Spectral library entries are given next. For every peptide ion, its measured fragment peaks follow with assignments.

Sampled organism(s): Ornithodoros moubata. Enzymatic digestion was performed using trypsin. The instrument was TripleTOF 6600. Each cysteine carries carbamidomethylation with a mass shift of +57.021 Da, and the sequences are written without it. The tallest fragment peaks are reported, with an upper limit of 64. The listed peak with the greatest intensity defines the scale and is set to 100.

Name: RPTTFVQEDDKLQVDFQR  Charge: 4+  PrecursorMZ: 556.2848
<peaks>
110.070(5.1)
120.080(21.2) "imm F"
129.102(12.7)
130.071(3.4)
136.073(5.7)
159.091(5.8)
175.117(4.3) "y1"
183.131(3.8)
197.126(2.7)
226.116(3.4)
228.137(4.1)
240.134(3.0)
244.146(6.1)
254.155(3.0)
286.160(3.4)
303.180(2.7) "y2"
323.145(2.7)
342.091(2.9)
359.158(3.2) "internal-DDK"
424.188(3.0)
438.247(7.4) "b4-H2O"
442.189(4.4)
450.244(15.1) "y3"
452.194(3.0)
456.258(27.8) "b4"
459.267(4.6)
472.243(3.8) "internal-DDKL"
506.300(3.4)
511.309(3.0)
513.245(3.7)
533.297(4.3)
559.299(5.5)
565.273(25.4) "y4"
574.808(3.4) "y9++"
575.326(29.8) "a5"
585.321(4.1) "b5-H2O"
601.286(4.1)
603.323(100.0) "b5"
664.341(25.3) "y5"
674.398(17.7) "a6"
687.376(4.4)
694.304(3.8)
702.394(29.2) "b6"
711.337(3.1)
712.317(8.4)
770.423(4.0)
775.371(6.5) "y6-NH3"
792.402(47.9) "y6"
830.449(5.1) "b7"
834.402(3.4)
870.438(4.3)
897.479(4.1)
905.485(24.1) "y7"
1033.579(5.4) "y8"
1033.585(3.4)
1042.537(3.0)
1147.586(8.3)
1263.640(3.9) "y10"
1263.645(11.9)
1374.667(8.9) "y11-H2O"
1392.675(13.1) "y11"
1485.701(5.5)
1502.724(22.2) "y12-H2O"
1520.720(4.4) "y12"
</peaks>
Conf.: 0.99

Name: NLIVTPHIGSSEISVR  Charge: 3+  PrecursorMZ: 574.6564
<peaks>
102.058(10.7)
120.082(35.4)
129.062(10.7)
129.101(25.5)
130.071(12.8)
132.083(10.7)
136.077(14.3)
157.136(10.7)
159.093(23.4)
171.148(12.8)
175.117(12.8) "y1"
187.124(14.9)
199.175(13.6)
200.140(100.0) "a2"
207.127(8.5)
213.157(8.5)
228.134(27.1) "b2"
233.166(27.7)
235.118(14.9)
246.128(8.5)
258.159(14.1)
261.162(10.7)
270.119(8.5)
282.183(8.5)
289.103(8.5)
311.174(8.5)
332.175(8.5)
341.216(15.9) "b3"
365.190(10.7)
391.195(8.5)
403.202(11.0)
428.287(12.8)
442.279(29.7)
443.274(22.3)
499.326(12.8)
542.793(17.1) "y10++"
591.316(48.9) "y11++"
620.300(10.7)
630.289(8.5)
682.338(8.5)
688.319(10.7)
748.418(10.0)
758.440(12.8)
809.450(12.8)
834.429(43.6) "y8"
837.429(17.1)
885.470(8.5)
886.482(44.3)
921.442(6.4)
925.342(6.4)
947.510(23.4) "y9"
968.357(8.5)
1011.434(8.5)
1033.481(4.3)
1052.642(4.3)
1084.561(10.7) "y10"
1111.382(4.3)
1147.529(4.3)
1177.502(4.3)
1181.626(17.1) "y11"
1182.644(4.3)
1282.677(27.6) "y12"
1381.741(31.9) "y13"
1494.833(25.5) "y14"
</peaks>
Conf.: 0.99

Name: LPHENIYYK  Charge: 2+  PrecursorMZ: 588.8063
<peaks>
110.071(4.0) "imm H"
129.102(8.3) "y1-H2O"
130.083(4.0)
136.076(8.7) "imm Y"
147.114(6.2) "y1"
159.093(4.0)
172.071(5.5)
183.149(5.8) "a2"
204.112(2.6)
211.146(4.4) "b2"
229.093(18.8)
235.120(4.2) "internal-PH"
244.107(3.8)
261.133(2.5)
264.084(7.0)
267.108(2.4) "internal-HE"
283.139(3.1)
292.079(3.3)
300.167(24.1)
310.178(10.7) "y2"
312.168(2.3)
328.161(22.6)
340.161(9.4)
348.204(3.2) "b3"
357.189(3.8)
360.203(2.3)
367.174(3.3)
368.156(25.9)
385.183(23.3)
400.198(2.1)
409.182(2.2)
425.179(5.5)
437.180(14.7)
469.219(4.4)
473.239(4.2) "y3"
483.738(100.0) "y7++"
494.237(3.9) "internal-HENI"
498.245(3.0)
526.242(8.7)
532.264(57.1) "y8++"
543.269(23.3)
553.253(2.2)
554.235(24.3)
570.276(7.2)
571.263(17.5)
579.802(7.4) "parent-H2O++"
591.284(4.1) "b5"
656.336(2.6)
657.299(7.0)
676.376(2.1) "a6"
700.365(5.2) "y5"
704.375(5.0) "b6"
754.353(3.8) "internal-PHENIY"
820.364(4.6)
829.409(19.4) "y6"
839.433(2.0)
867.439(10.1) "b7"
917.419(3.4)
922.449(2.0)
966.467(29.3) "y7"
1030.496(5.1) "b8"
1063.519(5.0) "y8"
1358.643(3.2)
1471.731(6.5)
</peaks>
Conf.: 0.99